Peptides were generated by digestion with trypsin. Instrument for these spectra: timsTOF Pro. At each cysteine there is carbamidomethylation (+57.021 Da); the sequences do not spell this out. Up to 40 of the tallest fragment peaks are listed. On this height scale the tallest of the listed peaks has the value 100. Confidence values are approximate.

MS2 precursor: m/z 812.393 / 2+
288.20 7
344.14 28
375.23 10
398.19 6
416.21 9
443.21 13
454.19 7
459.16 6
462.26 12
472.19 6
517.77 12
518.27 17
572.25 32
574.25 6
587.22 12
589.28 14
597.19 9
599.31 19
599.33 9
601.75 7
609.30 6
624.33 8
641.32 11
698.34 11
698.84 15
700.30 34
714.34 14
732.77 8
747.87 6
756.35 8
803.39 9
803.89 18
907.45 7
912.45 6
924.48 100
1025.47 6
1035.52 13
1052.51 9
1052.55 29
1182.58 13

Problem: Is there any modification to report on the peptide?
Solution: No modification to report.

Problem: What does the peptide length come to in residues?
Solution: It has 14 residues.

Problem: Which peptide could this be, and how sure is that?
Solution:
#1 LDDVEQPLDHSSLR, high

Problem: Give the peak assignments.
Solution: y2 = 288.20, y3 = 375.23, y4 = 462.26, y5 = 599.33, y6 = 714.34, y8 = 924.48, y9 = 1052.55, y12++ = 698.34, b3 = 344.14, b4 = 443.21, b5 = 572.25, b6 = 700.30, b9 = 1025.47, y8-NH3 = 907.45, y9-NH3 = 1035.52, y9-H2O++ = 517.77, y9-NH3++ = 518.27, precursor-H2O++ = 803.39, precursor-NH3++ = 803.89, internal-DVEQ = 472.19

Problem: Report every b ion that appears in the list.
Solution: b3, b4, b5, b6 and b9.